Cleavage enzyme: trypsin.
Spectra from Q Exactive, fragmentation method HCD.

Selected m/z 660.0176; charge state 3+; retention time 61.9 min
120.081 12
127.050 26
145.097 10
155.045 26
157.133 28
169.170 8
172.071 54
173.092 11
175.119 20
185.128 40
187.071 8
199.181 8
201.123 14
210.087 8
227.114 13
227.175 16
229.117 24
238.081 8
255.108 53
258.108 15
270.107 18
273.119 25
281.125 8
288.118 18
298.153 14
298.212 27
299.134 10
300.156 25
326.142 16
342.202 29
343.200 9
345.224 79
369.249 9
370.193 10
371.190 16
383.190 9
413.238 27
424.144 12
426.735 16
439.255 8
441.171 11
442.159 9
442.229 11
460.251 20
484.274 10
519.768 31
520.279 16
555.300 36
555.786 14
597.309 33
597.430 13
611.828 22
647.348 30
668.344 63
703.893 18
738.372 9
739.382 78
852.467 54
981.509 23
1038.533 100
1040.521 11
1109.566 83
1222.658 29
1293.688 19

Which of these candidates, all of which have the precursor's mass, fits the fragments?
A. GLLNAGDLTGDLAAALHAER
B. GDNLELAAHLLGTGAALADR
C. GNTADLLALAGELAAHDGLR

(C)

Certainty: very strong
Annotated peaks:
internal TA-28 145.097
b2-17 155.045
internal LA-28 157.133
b2 172.071
internal TA 173.092
y1 175.119
internal LA 185.128
internal AD 187.071
internal LL-28 199.181
internal DL-28 201.123
internal LL 227.175
internal DL 229.117
b3-18 255.108
internal AGE 258.108
internal TAD-18 270.107
b3 273.119
internal TAD 288.118
internal LLA 298.212
internal ADL 300.156
b4-18 326.142
internal DLL 342.202
y3 345.224
internal LALA 369.249
y7^2 370.193
internal LAGE 371.190
internal ADLL 413.238
y8^2 426.735
b5-18 441.171
b5-17 442.159
y4 460.251
y10^2 519.768
y5 597.309
y12^2 611.828
y13^2 647.348
y6 668.344
y14^2 703.893
b8-18 738.372
y7 739.382
y8 852.467
y9 981.509
y10 1038.533
y11 1109.566
y12 1222.658
y13 1293.688